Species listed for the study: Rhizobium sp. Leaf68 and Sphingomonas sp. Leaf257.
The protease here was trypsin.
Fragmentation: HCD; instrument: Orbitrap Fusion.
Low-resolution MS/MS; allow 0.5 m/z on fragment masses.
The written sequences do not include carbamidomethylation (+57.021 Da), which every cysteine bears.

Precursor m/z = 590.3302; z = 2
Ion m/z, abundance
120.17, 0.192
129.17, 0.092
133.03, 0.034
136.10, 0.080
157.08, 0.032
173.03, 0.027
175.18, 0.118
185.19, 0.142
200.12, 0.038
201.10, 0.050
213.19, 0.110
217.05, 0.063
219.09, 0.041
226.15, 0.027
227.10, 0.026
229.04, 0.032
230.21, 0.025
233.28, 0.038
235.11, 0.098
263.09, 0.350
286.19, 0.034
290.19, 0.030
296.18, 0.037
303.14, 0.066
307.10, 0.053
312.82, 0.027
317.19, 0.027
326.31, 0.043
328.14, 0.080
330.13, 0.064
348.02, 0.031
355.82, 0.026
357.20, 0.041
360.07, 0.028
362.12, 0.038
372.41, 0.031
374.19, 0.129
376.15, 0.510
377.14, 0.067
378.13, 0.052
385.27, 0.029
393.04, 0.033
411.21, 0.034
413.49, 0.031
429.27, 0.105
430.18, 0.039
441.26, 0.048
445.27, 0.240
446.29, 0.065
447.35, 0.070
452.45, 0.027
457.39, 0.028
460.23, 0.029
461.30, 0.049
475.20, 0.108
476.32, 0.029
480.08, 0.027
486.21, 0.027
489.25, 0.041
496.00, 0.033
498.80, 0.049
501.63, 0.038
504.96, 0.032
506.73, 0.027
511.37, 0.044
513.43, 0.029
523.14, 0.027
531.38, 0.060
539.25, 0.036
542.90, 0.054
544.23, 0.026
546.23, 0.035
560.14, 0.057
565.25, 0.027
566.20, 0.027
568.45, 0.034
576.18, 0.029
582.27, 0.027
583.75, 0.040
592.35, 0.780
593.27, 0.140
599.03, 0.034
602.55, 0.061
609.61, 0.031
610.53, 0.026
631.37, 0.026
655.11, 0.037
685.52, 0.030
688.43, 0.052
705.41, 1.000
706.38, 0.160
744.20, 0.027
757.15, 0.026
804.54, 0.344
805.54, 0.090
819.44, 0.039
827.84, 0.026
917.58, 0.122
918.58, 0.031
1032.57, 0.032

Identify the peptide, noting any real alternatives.
FDLVLFAAQR, 99%

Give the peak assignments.
175.18 is y1 +R, 303.14 is y2 +Q, 374.19 is y3 +A, 445.27 is y4 +A, 592.35 is y5 +F, 705.41 is y6 +L, 804.54 is y7 +V, 917.58 is y8 +L, 1032.57 is y9 +D, 263.09 is b2 +FD, 376.15 is b3 +L, 475.20 is b4 +V, 157.08 is y1-H2O, 286.19 is y2-NH3, 357.20 is y3-NH3, 688.43 is y6-NH3, 235.11 is a2, 447.35 is a4, 377.14 is b3 M+1, 446.29 is y4 M+1, 476.32 is b4 M+1, 593.27 is y5 M+1, 706.38 is y6 M+1, 805.54 is y7 M+1, 918.58 is y8 M+1

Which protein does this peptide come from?
DNA-directed RNA polymerase subunit omega (rpoZ, A0A147IPQ1, Sphingomonas sanguinis), residues 17 to 26 (shared; other genes: 1).